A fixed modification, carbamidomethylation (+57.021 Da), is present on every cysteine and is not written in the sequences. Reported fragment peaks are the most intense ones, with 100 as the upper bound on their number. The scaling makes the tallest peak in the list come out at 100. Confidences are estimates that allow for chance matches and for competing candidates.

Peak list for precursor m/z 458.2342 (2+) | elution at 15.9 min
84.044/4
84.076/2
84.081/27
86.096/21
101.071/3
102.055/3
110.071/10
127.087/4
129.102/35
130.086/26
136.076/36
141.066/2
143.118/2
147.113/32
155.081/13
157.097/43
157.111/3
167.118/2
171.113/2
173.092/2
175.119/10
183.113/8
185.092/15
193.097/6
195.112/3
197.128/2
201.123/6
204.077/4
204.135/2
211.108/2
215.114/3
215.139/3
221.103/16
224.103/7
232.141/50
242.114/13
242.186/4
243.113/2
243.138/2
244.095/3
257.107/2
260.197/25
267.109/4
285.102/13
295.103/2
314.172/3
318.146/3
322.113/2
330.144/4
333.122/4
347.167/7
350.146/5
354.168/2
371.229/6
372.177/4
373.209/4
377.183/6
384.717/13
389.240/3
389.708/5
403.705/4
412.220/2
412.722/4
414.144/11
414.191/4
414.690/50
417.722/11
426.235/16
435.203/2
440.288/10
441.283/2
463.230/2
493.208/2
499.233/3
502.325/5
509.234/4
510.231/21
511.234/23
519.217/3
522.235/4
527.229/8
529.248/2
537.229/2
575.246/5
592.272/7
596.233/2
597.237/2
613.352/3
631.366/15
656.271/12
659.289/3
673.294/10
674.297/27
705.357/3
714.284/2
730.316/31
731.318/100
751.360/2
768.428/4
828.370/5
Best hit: M(+15.99)HEIELK
Confidence: 99%
Error: +0.8 ppm | Explained intensity: 35% | Protein: GYF domain-containing protein (KIW84_076767, A0A9D4VXE0) | Position in protein: 175-181 | Taxon: Pisum sativum | Order taken from the database: none
Interpreted peaks: y1-18 = 129.102, y1 = 147.113, imm(K-17) = 84.081, y1-17 = 130.086, y2 = 260.197, imm(L/I) = 86.096, b2-64 = 221.103, parent-64^2 = 426.235, y5 = 631.366, b2 = 285.102, y6^2 = 384.717, b5 = 656.271, b3 = 414.144, imm(H) = 110.071, b4 = 527.229, b5-64 = 592.272, y3-18 = 371.229, b3-64 = 350.146, y4 = 502.325, internal HEIE = 509.234, y6 = 768.428, internal EIE = 372.177, imm(E-18) = 84.044, y2-18 = 242.186, b6-64 = 705.357, y3 = 389.240, imm(E) = 102.055, y5-18 = 613.352, a4 = 499.233, internal EIE-18 = 354.168, b4-64 = 463.230, a2 = 257.107
Probably co-isolated: SPGYYDGR (2+), giving y1 = 175.119, b2 = 185.092, y2 = 232.141, b3 = 242.114, y3 = 347.167, y4 = 510.231, y5 = 673.294, y6 = 730.316

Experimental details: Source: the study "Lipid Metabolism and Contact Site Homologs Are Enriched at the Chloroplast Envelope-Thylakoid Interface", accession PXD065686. The sample is from Lathyrus oleraceus. The protease used was trypsin. Data were collected on Orbitrap Eclipse.